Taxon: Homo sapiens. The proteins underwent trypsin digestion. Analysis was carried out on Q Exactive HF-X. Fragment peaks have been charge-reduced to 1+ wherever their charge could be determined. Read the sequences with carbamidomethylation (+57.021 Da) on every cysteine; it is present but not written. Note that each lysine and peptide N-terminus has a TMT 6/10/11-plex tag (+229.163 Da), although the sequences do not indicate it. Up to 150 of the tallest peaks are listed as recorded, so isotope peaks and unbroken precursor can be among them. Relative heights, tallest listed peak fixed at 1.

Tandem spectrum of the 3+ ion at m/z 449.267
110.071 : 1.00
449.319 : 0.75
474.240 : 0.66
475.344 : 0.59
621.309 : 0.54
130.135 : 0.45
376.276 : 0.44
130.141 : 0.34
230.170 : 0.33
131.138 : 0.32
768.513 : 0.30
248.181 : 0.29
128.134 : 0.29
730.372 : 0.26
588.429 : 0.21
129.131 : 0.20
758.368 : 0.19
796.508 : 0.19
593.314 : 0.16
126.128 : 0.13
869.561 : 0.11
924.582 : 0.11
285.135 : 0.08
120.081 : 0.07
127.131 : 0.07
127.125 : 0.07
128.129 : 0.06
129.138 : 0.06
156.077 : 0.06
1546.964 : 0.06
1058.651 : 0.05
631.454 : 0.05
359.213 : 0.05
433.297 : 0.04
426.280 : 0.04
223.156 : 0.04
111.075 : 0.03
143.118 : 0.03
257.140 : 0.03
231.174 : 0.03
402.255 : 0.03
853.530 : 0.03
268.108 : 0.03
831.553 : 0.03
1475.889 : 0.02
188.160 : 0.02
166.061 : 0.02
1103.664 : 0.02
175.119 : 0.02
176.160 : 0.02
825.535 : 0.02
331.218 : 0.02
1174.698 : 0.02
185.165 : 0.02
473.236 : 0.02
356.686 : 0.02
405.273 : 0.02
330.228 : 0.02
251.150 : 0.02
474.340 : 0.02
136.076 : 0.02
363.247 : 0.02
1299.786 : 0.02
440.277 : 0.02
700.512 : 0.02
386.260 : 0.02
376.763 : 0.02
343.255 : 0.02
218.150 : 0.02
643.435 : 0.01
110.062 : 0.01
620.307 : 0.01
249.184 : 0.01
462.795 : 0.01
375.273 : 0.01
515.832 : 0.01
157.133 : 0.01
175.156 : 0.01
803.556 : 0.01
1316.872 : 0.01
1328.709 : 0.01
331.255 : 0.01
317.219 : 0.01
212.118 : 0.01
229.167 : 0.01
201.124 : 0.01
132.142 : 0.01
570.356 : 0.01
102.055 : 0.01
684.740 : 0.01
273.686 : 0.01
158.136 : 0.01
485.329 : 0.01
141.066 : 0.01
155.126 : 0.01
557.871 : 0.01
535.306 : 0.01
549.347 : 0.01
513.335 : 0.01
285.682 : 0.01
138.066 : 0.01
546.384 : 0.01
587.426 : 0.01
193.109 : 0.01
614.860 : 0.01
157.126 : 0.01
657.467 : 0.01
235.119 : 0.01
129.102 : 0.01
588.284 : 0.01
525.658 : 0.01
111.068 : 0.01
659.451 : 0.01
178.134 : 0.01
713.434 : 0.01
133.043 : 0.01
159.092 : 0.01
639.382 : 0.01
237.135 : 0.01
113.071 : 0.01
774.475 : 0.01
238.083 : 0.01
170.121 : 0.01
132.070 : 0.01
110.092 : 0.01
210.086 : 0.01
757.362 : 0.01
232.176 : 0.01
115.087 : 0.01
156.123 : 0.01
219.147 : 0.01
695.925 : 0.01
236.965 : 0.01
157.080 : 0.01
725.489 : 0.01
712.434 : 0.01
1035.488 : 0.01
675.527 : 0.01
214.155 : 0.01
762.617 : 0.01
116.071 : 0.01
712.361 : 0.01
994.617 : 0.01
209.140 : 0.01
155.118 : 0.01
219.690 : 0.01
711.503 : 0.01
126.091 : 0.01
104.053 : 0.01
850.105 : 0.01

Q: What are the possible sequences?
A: EDFHIVK - almost certain, 99%

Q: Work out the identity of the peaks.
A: 102.055 imm E, 110.071 imm H, 111.075 imm H iso1, 120.081 imm F, 126.128 reporter, 127.125 reporter, 127.131 reporter, 128.129 reporter, 128.134 reporter, 129.131 reporter, 129.138 reporter, 130.135 reporter, 130.141 reporter, 131.138 reporter, 132.142 reporter iso1, 223.156 internal HI-CO, 230.170 whole tag, 231.174 whole tag iso1, 232.176 whole tag iso2, 251.150 internal HI, 257.140 internal FH-CO, 285.135 internal FH, 331.218 a1, 359.213 b1, 363.247 y4++, 376.276 y1, 474.240 b2, 475.344 y2, 588.429 y3, 593.314 a3, 621.309 b3, 725.489 y4, 730.372 a4, 758.368 b4

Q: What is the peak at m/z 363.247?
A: That's y4++ at m/z 363.247, in other words the last 4 residues (HIVK), charge 2+.

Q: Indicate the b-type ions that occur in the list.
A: b1, b2, b3 and b4.